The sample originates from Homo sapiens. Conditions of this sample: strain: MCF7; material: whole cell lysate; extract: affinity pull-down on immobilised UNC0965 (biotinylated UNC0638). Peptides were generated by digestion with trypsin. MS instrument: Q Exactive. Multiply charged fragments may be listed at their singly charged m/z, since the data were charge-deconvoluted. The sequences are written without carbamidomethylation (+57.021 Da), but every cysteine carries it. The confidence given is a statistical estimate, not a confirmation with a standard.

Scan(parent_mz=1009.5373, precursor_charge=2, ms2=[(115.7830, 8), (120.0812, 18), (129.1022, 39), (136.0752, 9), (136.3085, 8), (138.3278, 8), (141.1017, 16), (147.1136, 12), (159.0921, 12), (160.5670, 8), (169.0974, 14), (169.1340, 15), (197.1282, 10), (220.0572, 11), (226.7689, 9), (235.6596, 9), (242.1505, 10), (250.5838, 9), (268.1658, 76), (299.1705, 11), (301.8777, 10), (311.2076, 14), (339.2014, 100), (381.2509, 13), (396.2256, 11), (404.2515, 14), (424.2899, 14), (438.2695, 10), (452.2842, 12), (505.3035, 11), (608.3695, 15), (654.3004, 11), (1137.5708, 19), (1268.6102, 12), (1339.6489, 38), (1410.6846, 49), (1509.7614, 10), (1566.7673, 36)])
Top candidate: APVAIGVAAMSTAEMLTSGLK - confident
Molecular formula: C87H152N22O28S2 | Mass error: +0.6 ppm | Share of listed intensity explained: 80% | Bond coverage: 12 of 20 | Species: Homo sapiens | Order not shown by the fragments: A1-P2, S11-L16, S18-L20
Fragment assignments:
339.2014: b4+
268.1658: b3+
1410.6846: y14+
129.1022: y1-H2O+
1339.6489: y13+
1566.7673: y16+
1137.5708: y11+
141.1017: a2+
608.3695: b7+
169.1340: internal PV-CO
169.0974: b2+
404.2515: y4+
311.2076: a4+
424.2899: a5+
381.2509: internal PVAI
1268.6102: y12+
452.2842: b5+
147.1136: y1+
299.1705: internal GVAA
505.3035: y5+
438.2695: internal PVAIG
1509.7614: y15+
242.1505: internal AIG
197.1282: internal PV